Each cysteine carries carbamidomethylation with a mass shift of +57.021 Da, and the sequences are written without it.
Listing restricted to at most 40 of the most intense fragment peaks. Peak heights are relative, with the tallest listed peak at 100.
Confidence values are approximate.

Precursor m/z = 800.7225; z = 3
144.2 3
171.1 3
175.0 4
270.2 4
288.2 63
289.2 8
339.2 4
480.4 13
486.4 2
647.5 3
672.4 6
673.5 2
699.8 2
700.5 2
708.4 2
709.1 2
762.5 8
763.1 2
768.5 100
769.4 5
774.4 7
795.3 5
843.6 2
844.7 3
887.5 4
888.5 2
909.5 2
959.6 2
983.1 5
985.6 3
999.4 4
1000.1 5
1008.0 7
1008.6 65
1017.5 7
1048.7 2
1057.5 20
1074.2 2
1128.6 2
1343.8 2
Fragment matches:
175.0,y1
288.2,y2
647.5,y5
959.6,y8
480.4,y8++
708.4,y12++
844.7,y15++
985.6,b8
999.4,b17++
339.2,b3-H3PO4
486.4,b4-H3PO4
887.5,b8-H3PO4
1343.8,b12-H3PO4
672.4,b12-H3PO4++
1008.0,b18-H3PO4++
768.5,p-H3PO4+++
888.5,b8-H3PO4 13C
Putative peptide: RLS(ph)FEASNPPFDVGRPFDLR
Match confidence: 85%
Not ruled out: RLSFEAS(ph)NPPFDVGRPFDLR - 10%
The peaks do not settle the modification site.
Modified residues: phosphorylation on S3
Molecular formula: C105H159N30O33P
Precursor error: +1.4 ppm
Intensity explained: 58%
Cleavages seen: 7 of 19
Source protein: Transmembrane protein 131 (TMEM131, Q92545)
Location: 1153-1172
Measured neutral mass: 2399.146 Da

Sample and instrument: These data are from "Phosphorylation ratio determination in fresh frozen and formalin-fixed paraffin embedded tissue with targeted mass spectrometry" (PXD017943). Species of origin: Homo sapiens. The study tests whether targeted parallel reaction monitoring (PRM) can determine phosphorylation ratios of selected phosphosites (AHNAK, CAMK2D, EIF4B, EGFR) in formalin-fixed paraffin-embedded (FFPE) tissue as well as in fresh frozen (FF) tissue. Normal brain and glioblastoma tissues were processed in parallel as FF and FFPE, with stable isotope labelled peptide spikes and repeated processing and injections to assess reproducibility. Recorded for this sample: material: formalin-fixed paraffin-embedded brain tissue; clinical group: glioblastoma multiforme. Instrument = Orbitrap Fusion Lumos. Low-resolution MS/MS; allow 0.5 m/z on fragment masses.